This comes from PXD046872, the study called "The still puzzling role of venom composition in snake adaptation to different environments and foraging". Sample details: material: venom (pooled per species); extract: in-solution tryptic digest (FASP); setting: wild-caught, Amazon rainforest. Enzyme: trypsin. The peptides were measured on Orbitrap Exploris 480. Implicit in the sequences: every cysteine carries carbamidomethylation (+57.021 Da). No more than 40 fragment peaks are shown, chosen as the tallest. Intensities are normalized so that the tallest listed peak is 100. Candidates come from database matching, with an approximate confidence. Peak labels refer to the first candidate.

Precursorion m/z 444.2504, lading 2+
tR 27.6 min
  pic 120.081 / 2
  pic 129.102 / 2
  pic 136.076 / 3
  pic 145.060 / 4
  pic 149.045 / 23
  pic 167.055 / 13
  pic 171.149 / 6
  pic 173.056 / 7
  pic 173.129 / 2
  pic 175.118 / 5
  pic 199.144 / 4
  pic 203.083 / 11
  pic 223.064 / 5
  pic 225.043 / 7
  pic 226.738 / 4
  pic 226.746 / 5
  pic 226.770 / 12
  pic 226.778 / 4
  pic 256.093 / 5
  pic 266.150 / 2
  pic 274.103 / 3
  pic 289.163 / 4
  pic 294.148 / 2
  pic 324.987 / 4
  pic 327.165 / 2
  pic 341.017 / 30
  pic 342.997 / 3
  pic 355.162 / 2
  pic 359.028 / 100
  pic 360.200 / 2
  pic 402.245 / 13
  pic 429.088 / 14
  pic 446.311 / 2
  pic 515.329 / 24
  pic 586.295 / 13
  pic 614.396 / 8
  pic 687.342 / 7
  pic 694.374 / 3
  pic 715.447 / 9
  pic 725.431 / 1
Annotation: 175.118 is y1+ +R, 289.163 is y2+ +N, 402.245 is y3+ +L, 515.329 is y4+ +L, 614.396 is y5+ +V, 715.447 is y6+ +T, 173.056 is b1+ +(carb)-E, 274.103 is b2+ +T, 256.093 is b2-H2O+, 355.162 is b3-H2O+, 145.060 is a1+
Top candidate: (carb)-ETVLLNR (probable, 85%)
Monoisotopic mass: 886.4872 Da
Precursor mass error: -1.1 ppm
Matched intensity: 22%
Residues the ladder does not order: none